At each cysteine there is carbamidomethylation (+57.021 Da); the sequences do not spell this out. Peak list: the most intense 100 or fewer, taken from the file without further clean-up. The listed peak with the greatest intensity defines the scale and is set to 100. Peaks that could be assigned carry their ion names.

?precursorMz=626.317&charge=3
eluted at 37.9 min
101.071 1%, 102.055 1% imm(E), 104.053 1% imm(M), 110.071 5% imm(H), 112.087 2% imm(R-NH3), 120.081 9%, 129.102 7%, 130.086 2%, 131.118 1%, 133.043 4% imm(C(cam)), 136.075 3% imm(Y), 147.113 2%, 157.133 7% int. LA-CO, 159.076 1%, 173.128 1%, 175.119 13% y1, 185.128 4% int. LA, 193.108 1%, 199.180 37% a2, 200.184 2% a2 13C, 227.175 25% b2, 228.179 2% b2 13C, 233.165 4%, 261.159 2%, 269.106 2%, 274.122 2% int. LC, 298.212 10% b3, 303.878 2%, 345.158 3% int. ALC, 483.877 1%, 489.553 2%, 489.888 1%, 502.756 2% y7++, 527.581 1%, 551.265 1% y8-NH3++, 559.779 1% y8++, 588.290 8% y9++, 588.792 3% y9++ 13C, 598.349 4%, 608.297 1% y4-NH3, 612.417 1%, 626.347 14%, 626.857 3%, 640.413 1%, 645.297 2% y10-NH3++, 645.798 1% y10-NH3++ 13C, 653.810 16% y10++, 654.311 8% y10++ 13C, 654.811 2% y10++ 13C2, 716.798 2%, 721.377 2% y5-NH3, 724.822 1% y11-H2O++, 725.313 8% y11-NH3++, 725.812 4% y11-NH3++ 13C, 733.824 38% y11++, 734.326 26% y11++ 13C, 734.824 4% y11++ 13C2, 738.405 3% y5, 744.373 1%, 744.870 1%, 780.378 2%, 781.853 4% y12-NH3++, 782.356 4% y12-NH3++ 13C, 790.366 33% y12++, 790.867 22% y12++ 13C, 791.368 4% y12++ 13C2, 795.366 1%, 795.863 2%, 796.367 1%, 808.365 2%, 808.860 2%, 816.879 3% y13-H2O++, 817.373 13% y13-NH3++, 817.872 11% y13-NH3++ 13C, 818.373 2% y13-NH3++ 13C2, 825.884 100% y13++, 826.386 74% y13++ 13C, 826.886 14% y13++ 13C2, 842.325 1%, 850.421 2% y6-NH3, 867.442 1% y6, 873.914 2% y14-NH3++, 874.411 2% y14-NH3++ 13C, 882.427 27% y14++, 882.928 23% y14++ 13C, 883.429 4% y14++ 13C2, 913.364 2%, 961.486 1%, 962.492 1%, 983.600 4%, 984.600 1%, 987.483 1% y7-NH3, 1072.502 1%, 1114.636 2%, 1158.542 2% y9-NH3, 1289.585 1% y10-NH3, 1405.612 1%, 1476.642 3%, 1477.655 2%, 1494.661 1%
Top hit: ILALCMGNHELYMRR
Certainty: high, 99%
Molecular formula: C80H133N25O21S3
Calculated monoisotopic mass: 1875.9270 Da
Bond coverage: 11 of 14
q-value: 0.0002
Precursor neutral mass: 1875.929 Da

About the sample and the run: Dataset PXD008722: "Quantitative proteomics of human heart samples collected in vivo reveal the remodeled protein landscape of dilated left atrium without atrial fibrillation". Sample origin: Homo sapiens. Experimental condition: material: right atrium biopsy; clinical group: mitral valve regurgitation; fraction: 6. Digestion was done with trypsin. Instrument: Q Exactive (fragmentation by HCD).